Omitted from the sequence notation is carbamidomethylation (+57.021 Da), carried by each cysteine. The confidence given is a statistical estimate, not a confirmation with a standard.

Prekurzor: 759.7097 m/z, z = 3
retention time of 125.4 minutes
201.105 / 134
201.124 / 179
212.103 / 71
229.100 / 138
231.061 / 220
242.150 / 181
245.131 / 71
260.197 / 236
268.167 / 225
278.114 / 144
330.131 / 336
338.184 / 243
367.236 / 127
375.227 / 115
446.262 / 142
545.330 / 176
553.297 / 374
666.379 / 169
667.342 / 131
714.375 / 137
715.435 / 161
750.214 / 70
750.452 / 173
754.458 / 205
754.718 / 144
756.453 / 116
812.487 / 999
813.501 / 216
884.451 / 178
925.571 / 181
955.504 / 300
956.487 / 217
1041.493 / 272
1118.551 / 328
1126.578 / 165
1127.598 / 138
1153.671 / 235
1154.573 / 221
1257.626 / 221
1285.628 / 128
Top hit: DDVMGESLYNPMLPGIVADLK, almost certain, 99%
Mods: none | Calculated monoisotopic mass: 2276.1069 Da | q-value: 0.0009 | Neutral mass: 2276.107 Da
Matched peaks:
b2	231.061
y2	260.197
int. LPG	268.167
b3	330.131
int. PGIV	367.236
y3	375.227
y4	446.262
y5	545.330
int. PGIVAD	553.297
y7	715.435
y8	812.487
y9	925.571
y11	1153.671

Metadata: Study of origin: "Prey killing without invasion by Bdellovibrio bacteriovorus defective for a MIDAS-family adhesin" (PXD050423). Proteomics of empty E. coli prey bdelloplasts left after predation by a Bdellovibrio bacteriovorus mutant lacking the MIDAS adhesin gene bd0875. The aim was to show that predator proteins secreted during failed invasion remain in the dead prey. A single enriched sample was analysed. Sample conditions: organism: Escherichia coli prey with Bdellovibrio bacteriovorus predator; strain: B. bacteriovorus HD100 Δbd0875 on E. coli S17-1; material: empty bdelloplasts enriched by Percoll gradient; genotype: predator deletion of bd0875 (MIDAS adhesin). Digested with trypsin. Fragmentation: HCD; instrument: Q Exactive.